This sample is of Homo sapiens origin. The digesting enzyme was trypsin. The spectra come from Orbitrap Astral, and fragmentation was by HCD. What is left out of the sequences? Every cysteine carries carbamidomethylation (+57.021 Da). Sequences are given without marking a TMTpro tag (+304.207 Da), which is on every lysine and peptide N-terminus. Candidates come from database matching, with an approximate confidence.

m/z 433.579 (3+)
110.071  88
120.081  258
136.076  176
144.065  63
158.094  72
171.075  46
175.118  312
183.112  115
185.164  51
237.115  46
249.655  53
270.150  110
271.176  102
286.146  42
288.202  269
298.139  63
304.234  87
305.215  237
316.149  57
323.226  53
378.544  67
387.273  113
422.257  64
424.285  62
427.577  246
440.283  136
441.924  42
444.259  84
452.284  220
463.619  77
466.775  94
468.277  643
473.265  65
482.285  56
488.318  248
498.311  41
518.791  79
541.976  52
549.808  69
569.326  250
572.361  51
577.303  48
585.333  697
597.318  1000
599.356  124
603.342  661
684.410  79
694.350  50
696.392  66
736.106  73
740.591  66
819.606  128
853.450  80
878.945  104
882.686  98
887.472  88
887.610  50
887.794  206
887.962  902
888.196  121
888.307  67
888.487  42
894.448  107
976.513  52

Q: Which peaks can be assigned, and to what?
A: 175.118 y1, 288.202 y2, 387.273 y3, 488.318 y4, 603.342 y5, 468.277 b1, 597.318 b2, 696.392 b3, 158.094 y1-NH3, 271.176 y2-NH3, 585.333 y5-H2O, 894.448 b5-H2O, 440.283 a1, 569.326 a2, 427.577 parent-H2O(3+), 298.139 internal VDT-H2O, 316.149 internal VDT, 136.076 immonium Y, 305.215 tag ion

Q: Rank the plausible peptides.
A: YEVDTVLR 99%

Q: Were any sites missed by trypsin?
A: It has none.

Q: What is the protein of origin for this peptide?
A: Brevican core protein (BCAN, Q96GW7), residues 834 to 841.